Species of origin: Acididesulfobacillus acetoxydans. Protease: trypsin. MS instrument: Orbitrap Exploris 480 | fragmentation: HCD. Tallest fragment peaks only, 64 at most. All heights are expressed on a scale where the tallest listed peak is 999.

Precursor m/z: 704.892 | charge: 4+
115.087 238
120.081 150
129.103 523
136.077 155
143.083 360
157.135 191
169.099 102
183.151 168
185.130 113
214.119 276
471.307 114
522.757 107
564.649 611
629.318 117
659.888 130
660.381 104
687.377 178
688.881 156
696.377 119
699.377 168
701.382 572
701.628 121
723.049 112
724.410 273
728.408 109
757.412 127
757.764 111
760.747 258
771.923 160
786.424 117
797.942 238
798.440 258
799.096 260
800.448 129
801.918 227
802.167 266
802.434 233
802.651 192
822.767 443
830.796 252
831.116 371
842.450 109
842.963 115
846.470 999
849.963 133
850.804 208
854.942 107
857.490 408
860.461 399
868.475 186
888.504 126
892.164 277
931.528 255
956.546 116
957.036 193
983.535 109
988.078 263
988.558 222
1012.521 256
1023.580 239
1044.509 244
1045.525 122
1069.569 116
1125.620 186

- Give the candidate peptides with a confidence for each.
  AAALGYSHALGIPFEEGLIKNRYIGR
Confidence: confident

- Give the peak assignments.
  115.09	a2
120.08	immonium F
136.08	immonium Y
143.08	b2
214.12	b3
564.65	y14+++
659.89	y11++
724.41	y12++
728.41	y19+++
757.41	y20+++
797.94	y13++
798.44	y13++ M+1
830.80	y22+++
846.47	y14++
868.48	y23+++
892.16	y24+++
931.53	y16++
988.08	y17++
1012.52	b11
1023.58	y18++
1125.62	b12

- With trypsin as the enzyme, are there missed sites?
  Yes: after K20 and R22 (2 in all).